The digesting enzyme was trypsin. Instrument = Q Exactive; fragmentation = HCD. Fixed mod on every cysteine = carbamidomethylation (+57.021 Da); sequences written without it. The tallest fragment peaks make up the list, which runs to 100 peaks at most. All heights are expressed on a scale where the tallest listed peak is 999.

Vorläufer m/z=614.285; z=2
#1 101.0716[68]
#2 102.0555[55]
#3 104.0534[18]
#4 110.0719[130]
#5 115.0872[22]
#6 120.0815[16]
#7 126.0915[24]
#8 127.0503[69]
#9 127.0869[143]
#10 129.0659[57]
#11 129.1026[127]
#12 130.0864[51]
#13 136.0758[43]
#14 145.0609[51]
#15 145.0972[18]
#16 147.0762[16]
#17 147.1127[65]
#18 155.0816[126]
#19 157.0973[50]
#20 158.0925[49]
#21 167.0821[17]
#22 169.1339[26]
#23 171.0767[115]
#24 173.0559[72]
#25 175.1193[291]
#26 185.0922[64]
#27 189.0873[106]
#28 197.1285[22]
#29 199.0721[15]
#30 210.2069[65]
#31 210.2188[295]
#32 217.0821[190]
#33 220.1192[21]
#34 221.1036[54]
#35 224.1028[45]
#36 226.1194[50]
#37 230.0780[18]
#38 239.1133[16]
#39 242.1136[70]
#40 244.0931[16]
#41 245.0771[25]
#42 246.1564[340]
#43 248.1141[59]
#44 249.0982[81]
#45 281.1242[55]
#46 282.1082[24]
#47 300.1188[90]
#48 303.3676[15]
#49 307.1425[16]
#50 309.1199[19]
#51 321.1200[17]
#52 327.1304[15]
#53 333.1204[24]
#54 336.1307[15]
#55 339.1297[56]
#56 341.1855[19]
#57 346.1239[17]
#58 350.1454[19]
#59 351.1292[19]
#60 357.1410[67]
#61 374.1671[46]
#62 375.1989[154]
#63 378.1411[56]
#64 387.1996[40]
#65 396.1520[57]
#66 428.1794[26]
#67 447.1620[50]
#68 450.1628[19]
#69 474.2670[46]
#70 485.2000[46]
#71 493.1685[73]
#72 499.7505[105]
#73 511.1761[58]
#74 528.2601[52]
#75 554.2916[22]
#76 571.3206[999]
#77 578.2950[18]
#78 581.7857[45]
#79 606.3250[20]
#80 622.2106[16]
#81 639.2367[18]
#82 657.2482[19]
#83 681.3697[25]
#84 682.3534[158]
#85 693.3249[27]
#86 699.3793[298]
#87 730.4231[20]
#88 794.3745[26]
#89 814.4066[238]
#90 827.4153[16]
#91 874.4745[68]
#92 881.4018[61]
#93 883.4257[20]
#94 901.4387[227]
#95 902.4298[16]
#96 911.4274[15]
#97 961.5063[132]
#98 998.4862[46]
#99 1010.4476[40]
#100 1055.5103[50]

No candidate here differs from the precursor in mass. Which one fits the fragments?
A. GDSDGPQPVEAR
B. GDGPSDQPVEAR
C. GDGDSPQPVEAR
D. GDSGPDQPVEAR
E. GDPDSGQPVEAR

Option B: GDGPSDQPVEAR. A count of matched b and y ions gives 10 for A, 16 for B, 13 for C, 11 for D and 10 for E.

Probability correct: 0.99
Marked peaks: 101.0716 [imm. Q]; 102.0555 [imm. E]; 127.0869 [int. GP-28]; 145.0609 [a2]; 155.0816 [int. GP]; 157.0973 [int. PS-28]; 158.0925 [y1-17]; 167.0821 [int. PS-18]; 169.1339 [int. PV-28]; 173.0559 [b2]; 175.1193 [y1]; 185.0922 [int. PS]; 197.1285 [int. PV]; 224.1028 [int. GPS-18]; 226.1194 [int. QP]; 230.0780 [b3]; 242.1136 [int. GPS]; 244.0931 [int. DQ]; 246.1564 [y2]; 282.1082 [int. PSD-18]; 300.1188 [int. PSD]; 309.1199 [b4-18]; 327.1304 [b4]; 341.1855 [y6-18^2+]; 357.1410 [int. DGPS]; 375.1989 [y3]; 396.1520 [b5-18]; 428.1794 [int. PSDQ]; 474.2670 [y4]; 499.7505 [y9^2+]; 511.1761 [b6-18]; 528.2601 [y10^2+]; 554.2916 [y5-17]; 571.3206 [y5]; 639.2367 [b7-18]; 657.2482 [b7]; 681.3697 [y6-18]; 682.3534 [y6-17]; 699.3793 [y6]; 814.4066 [y7]; 883.4257 [y8-18]; 901.4387 [y8]; 998.4862 [y9]; 1055.5103 [y10]